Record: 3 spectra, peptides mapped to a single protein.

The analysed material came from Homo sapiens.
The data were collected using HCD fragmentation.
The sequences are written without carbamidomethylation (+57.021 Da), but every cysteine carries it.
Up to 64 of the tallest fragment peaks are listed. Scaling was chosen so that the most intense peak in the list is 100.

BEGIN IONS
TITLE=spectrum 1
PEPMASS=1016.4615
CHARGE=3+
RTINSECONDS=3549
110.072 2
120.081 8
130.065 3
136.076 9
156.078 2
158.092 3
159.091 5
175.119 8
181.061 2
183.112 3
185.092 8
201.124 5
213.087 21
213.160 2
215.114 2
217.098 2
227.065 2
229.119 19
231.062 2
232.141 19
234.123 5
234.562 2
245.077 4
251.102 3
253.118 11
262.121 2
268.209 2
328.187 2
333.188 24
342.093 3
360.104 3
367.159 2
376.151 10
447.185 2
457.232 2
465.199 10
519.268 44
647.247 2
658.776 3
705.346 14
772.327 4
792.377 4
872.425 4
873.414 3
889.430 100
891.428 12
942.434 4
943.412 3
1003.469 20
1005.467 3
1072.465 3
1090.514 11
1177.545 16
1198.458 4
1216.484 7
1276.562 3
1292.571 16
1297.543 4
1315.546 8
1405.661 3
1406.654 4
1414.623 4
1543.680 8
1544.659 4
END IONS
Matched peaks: 110.072 = Imm-H; 120.081 = Imm-F; 158.092 = y1-NH3; 159.091 = Imm-W; 175.119 = y1; 185.092 = internal PS; 201.124 = internal EV-CO; 213.160 = internal VL; 215.114 = y2-NH3; 227.065 = b2-H2O; 229.119 = internal EV; 231.062 = internal DD; 232.141 = y2; 245.077 = b2; 328.187 = internal EVV; 333.188 = y3; 342.093 = b3-H2O; 360.104 = b3; 457.232 = internal EVVE; 519.268 = y4; 705.346 = y5; 772.327 = b14^2; 792.377 = y6; 889.430 = y7; 1003.469 = y8; 1090.514 = y9; 1177.545 = y10; 1198.458 = b11-H2O; 1216.484 = b11; 1292.571 = y11; 1297.543 = b12-H2O; 1315.546 = b12; 1405.661 = y12; 1406.654 = y12 13C; 1414.623 = b13; 1543.680 = b14
First choice: EDDELGFHSGEVVEVLDSSNPSWWTGR
Est. probability: 99%
Could also be: nothing close

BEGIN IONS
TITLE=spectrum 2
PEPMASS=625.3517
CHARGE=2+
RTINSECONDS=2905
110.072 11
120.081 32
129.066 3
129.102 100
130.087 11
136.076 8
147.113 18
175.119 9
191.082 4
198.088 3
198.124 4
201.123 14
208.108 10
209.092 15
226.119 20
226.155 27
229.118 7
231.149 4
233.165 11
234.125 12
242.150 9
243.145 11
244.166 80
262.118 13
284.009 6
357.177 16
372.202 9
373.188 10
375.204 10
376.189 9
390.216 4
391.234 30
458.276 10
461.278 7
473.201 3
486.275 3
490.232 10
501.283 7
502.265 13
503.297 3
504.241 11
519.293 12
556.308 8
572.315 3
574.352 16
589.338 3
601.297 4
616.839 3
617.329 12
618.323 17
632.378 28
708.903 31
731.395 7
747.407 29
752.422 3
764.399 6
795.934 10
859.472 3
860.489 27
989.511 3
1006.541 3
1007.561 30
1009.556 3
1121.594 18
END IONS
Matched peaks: 120.081 = Imm-F; 129.102 = y1-H2O; 130.087 = y1-NH3; 147.113 = y1; 201.123 = internal ID-CO; 226.119 = b2-NH3; 226.155 = y2-H2O; 229.118 = internal ID; 234.125 = internal NF-CO; 242.150 = internal IQ; 243.145 = b2; 244.166 = y2; 262.118 = internal NF; 357.177 = internal DIQ; 372.202 = b3-H2O; 373.188 = b3-NH3; 375.204 = internal NFI; 376.189 = internal FID; 390.216 = b3; 391.234 = y3; 486.275 = b4-NH3; 490.232 = internal NFID; 501.283 = y4-H2O; 502.265 = y4-NH3; 503.297 = b4; 519.293 = y4; 601.297 = b5-NH3; 616.839 = p-NH3^2; 618.323 = b5; 632.378 = y5; 747.407 = y6; 859.472 = b7; 860.489 = y7; 989.511 = b8-NH3; 1006.541 = b8; 1007.561 = y8; 1121.594 = y9
First choice: KNFIDIQFPK
Est. probability: 99%
Could also be: nothing close

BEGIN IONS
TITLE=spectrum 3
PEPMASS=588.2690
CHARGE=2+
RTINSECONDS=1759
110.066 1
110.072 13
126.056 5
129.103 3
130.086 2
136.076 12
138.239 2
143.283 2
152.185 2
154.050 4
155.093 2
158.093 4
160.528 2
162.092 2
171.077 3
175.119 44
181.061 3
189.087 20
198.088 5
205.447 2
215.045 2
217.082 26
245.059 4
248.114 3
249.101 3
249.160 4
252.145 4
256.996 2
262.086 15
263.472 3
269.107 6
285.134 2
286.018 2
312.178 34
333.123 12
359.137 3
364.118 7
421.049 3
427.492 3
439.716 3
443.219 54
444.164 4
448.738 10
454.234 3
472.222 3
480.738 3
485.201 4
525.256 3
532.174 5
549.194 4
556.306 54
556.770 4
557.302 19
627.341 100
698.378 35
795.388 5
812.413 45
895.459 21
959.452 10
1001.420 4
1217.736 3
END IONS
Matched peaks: 110.072 = Imm-H; 158.093 = y1-NH3; 175.119 = y1; 189.087 = a2; 217.082 = b2; 262.086 = internal M[+15.9949]N; 269.107 = internal MH; 312.178 = y2; 333.123 = internal M[+15.9949]NA; 364.118 = b3; 443.219 = y3; 485.201 = b5-CH4SO; 532.174 = b5-NH3; 549.194 = b5; 556.306 = y4; 627.341 = y5; 698.378 = y6; 795.388 = y7-NH3; 812.413 = y7; 895.459 = y8-CH4SO; 959.452 = y8; 1001.420 = b9
First choice: SEM[+15.9949]NAALMHR
Est. probability: 99%
Could also be: nothing close

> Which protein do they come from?
GRB2-related adapter protein 2 (GRAP2, O75791).

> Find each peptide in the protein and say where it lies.
KNFIDIQFPK (48-57), SEMNAALMHR (250-259), EDDELGFHSGEVVEVLDSSNPSWWTGR (286-312).

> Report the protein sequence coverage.
Of the 330 residues in the protein, the peptides cover 47, or 14%.